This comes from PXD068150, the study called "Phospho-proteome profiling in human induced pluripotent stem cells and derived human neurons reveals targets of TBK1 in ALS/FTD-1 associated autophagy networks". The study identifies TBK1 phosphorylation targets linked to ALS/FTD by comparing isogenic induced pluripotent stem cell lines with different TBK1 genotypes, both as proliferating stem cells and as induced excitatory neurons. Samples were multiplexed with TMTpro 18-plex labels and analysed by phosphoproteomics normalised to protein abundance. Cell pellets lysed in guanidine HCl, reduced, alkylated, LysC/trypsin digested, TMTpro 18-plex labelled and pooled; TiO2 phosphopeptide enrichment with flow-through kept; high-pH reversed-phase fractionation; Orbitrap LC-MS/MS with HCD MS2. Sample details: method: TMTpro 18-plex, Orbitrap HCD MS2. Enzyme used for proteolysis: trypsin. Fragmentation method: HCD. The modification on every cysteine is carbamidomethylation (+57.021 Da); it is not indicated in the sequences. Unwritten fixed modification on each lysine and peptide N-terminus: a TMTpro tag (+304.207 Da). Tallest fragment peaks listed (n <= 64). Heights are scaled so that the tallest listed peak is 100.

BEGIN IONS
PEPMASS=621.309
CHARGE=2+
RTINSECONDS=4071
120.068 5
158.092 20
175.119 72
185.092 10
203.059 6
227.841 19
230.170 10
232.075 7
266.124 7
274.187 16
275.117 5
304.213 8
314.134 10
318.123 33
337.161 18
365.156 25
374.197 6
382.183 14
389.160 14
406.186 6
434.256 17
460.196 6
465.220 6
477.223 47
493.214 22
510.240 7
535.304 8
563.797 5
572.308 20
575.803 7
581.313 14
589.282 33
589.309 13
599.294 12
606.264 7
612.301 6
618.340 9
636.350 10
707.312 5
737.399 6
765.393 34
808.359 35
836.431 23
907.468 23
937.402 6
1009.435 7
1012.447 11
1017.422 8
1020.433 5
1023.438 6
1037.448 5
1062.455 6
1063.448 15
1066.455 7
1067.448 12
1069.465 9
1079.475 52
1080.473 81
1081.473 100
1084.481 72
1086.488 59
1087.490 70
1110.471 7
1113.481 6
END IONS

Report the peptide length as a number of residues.
8 residues.

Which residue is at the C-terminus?
It is arginine (R).

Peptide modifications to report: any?
No, none to report.

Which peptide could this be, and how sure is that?
ETTEAACR - confident

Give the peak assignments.
158.09 [y1-NH3]; 175.12 [y1]; 318.12 [y2-NH3]; 389.16 [y3-NH3]; 406.19 [y3]; 434.26 [b1]; 460.20 [y4-NH3]; 477.22 [y4]; 535.30 [b2]; 606.26 [y5]; 612.30 [parent-H2O^2]; 618.34 [b3-H2O]; 636.35 [b3]; 707.31 [y6]; 737.40 [a4]; 765.39 [b4]; 808.36 [y7]; 836.43 [b5]; 907.47 [b6]

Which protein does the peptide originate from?
Glutathione S-transferase kappa 1 (GSTK1, Q9Y2Q3), residues 170 to 177.

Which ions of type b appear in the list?
b1, b2, b3, b4, b5 and b6.

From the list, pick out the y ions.
y1, y3, y4, y5, y6 and y7.

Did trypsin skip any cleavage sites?
No site was missed.